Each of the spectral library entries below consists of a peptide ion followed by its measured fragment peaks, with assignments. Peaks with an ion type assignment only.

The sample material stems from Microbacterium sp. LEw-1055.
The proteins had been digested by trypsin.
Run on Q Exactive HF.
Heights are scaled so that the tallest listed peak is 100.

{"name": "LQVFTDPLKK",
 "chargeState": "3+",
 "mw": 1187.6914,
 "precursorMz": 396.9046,
 "mass": [84.045, 84.081, 86.097, 88.040, 101.071, 120.081, 129.102, 130.086, 147.113, 183.149, 211.144, 219.149, 225.124, 242.150, 242.187, 247.144, 257.198, 275.208, 314.133, 339.240, 341.218, 388.293, 485.344, 701.417, 848.487],
 "rel_int": [8, 31, 100, 9, 2, 89, 50, 8, 11, 11, 9, 13, 6, 21, 6, 5, 3, 18, 2, 8, 6, 3, 25, 6, 3],
 "ann": ["imm Q-NH3", "imm K-NH3", "imm L/I", "imm D", "imm Q", "imm F", "y1-H2O", "y1-NH3", "y1", "int PL-CO", "int PL", "int VF-CO", "b2-NH3", "b2", "int LK", "int VF", "y2-H2O", "y2", "int TDP", "int PLK", "b3", "y3", "y4", "y6", "y7"]}
How sure: 0.99

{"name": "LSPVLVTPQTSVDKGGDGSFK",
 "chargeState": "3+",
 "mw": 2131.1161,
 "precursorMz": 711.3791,
 "mass": [147.112, 173.128, 201.123, 280.165, 284.159, 294.181, 310.212, 314.206, 327.165, 397.243, 409.280, 438.234, 510.331, 667.304, 795.396, 910.420, 1009.509, 1096.516, 1197.567, 1325.607, 1422.672, 1423.682],
 "rel_int": [37, 100, 59, 14, 30, 38, 93, 26, 39, 28, 16, 39, 13, 38, 39, 14, 10, 36, 47, 9, 35, 37],
 "ann": ["y1", "a2", "b2", "b3-H2O", "int SPV", "y2", "int PVL", "int LVT", "int TPQ", "b4", "int PVLV", "y4", "b5", "y7", "y8", "y9", "y10", "y11", "y12", "y13", "y14", "y14 isotope"]}
How sure: 0.99

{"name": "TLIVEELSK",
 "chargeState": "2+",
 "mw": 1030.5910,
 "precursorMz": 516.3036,
 "mass": [72.081, 86.097, 129.102, 187.144, 215.139, 234.145, 259.094, 358.161, 605.313, 704.382, 817.461],
 "rel_int": [10, 47, 4, 100, 27, 5, 4, 5, 4, 4, 6],
 "ann": ["imm V", "imm L/I", "y1-H2O", "a2", "b2", "y2", "int EE", "int VEE", "y5", "y6", "y7"]}
How sure: 0.99